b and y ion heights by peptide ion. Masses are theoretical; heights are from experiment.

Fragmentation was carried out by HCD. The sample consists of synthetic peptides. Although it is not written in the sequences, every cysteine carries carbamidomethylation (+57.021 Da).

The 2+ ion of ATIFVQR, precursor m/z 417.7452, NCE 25
549.314 | 100 y4
662.398 | 55 y5
402.246 | 35 y3
173.092 | 17 b2
331.703 | 11 y5(2+)
303.178 | 6 y2
175.119 | 6 y1
763.446 | 4 y6
275.161 | 1 y4(2+)
286.176 | 1 b3
382.227 | 1 y6(2+)
433.245 | 1 b4

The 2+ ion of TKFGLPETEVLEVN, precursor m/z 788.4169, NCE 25
547.324 | 100 b5
232.129 | 91 y2
1344.705 | 79 b12
133.061 | 62 y1
672.856 | 48 b12(2+)
1102.578 | 42 b10
1215.662 | 39 b11
1029.510 | 27 y9
230.150 | 25 b2
1003.509 | 17 b9
551.793 | 16 b10(2+)
1443.773 | 14 b13
722.390 | 13 b13(2+)
361.172 | 13 y3
608.335 | 12 b11(2+)
773.419 | 8 b7
874.467 | 7 b8
502.258 | 6 b9(2+)
573.324 | 5 y5
644.377 | 4 b6
377.218 | 4 b3
434.240 | 3 b4
1346.684 | 3 y12
1142.594 | 2 y10
702.367 | 2 y6
803.415 | 1 y7
1199.615 | 1 y11
932.457 | 1 y8

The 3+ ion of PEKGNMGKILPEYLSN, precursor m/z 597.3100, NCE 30
729.376 | 100 b13(2+)
220.093 | 97 y2
133.061 | 92 y1
227.103 | 43 b2
647.845 | 34 b12(2+)
785.919 | 30 b14(2+)
534.797 | 23 b10(2+)
1068.587 | 20 b10
478.255 | 15 b9(2+)
829.435 | 15 b15(2+)
722.336 | 11 y6
355.198 | 8 b3
333.177 | 7 y3
955.503 | 7 b9
583.324 | 5 b11(2+)
421.713 | 4 b8(2+)

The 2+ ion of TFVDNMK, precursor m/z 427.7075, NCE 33
606.292 | 100 y5
507.223 | 37 y4
392.196 | 27 y3
147.113 | 20 y1
249.123 | 19 b2
753.360 | 15 y6
278.153 | 13 y2

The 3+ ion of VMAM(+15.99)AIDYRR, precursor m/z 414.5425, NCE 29
506.256 | 100 y8(2+)
247.645 | 65 y3(2+)
571.776 | 63 y9(2+)
175.119 | 28 y1
494.283 | 24 y3
470.737 | 24 y7(2+)
397.219 | 18 y6(2+)
231.116 | 10 b2
609.310 | 8 y4
722.394 | 4 y5
793.432 | 3 y6
361.701 | 3 y5(2+)
302.153 | 2 b3

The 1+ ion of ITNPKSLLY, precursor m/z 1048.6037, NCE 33
720.429 | 100 y6
641.362 | 79 b6
754.446 | 76 b7
867.530 | 54 b8
329.182 | 19 b3
554.330 | 15 b5
834.472 | 10 y7
935.520 | 5 y8
215.139 | 4 b2